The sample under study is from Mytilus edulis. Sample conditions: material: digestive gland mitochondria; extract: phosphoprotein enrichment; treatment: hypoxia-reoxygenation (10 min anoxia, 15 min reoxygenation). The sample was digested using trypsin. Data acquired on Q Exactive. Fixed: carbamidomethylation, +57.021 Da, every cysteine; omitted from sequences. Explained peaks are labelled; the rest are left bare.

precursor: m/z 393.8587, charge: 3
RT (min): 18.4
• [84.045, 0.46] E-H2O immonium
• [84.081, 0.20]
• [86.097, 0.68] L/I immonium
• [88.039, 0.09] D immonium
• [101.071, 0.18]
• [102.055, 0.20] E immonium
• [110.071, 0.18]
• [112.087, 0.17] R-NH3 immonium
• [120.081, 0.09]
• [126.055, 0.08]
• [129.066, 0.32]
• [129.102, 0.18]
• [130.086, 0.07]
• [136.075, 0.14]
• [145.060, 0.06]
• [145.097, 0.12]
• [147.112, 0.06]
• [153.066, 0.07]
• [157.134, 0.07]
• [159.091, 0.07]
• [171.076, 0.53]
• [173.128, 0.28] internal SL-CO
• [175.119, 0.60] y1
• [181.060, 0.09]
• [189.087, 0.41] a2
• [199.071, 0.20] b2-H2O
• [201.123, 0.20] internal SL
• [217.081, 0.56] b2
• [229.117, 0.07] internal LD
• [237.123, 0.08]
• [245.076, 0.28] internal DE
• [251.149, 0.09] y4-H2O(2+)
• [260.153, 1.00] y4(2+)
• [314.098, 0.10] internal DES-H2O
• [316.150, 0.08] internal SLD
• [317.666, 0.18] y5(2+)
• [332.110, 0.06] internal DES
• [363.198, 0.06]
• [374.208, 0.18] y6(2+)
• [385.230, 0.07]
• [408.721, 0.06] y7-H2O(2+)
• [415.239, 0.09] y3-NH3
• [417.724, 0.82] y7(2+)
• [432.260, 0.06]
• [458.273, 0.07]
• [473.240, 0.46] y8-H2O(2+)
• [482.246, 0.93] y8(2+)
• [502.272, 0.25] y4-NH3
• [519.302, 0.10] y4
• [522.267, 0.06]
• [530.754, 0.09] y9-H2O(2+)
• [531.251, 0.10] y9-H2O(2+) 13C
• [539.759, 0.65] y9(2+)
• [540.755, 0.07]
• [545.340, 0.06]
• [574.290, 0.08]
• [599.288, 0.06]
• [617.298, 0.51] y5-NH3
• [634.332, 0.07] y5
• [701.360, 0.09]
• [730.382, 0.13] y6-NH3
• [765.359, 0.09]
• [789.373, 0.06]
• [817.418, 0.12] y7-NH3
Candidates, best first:
  TDESLDSTRR (prob. 0.99)
Modified residues: none
Calculated mass: 1178.5527 Da
Precursor error: +1.3 ppm
Matched intensity: 75%
Backbone bonds with an ion: 7 of 9
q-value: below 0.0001
Protein's organism: Mytilus edulis
Stretches of unproven order: S7-R9